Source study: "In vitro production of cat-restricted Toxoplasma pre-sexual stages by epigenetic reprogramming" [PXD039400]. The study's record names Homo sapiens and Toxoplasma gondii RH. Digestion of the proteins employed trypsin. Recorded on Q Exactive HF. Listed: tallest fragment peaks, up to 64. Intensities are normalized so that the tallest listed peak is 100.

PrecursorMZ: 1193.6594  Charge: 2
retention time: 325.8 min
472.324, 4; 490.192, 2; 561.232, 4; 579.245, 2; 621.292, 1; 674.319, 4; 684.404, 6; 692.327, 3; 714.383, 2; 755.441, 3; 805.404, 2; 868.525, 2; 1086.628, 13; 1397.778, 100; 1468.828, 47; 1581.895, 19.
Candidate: IISYADAALAPVDFALAPDLAIR [strong, 90%]
PTMs: none; Mass error: +4.1 ppm; Bond coverage: 8 of 22; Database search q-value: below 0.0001; Protein: Acetyil CoA acetyltransferase/thiolase,putative (BN1205_042320, B9Q2W7); Location: 298-320; Taxon: Toxoplasma gondii; Order taken from the database: I1-A8, P11-D13, F14-A15, P18-D19, L20-R23
Ion assignments:
y4+ 472.32
y6+ 684.40
y7+ 755.44
y8+ 868.53
y10+ 1086.63
y13+ 1397.78
y14+ 1468.83
y15+ 1581.90
b8+ 805.40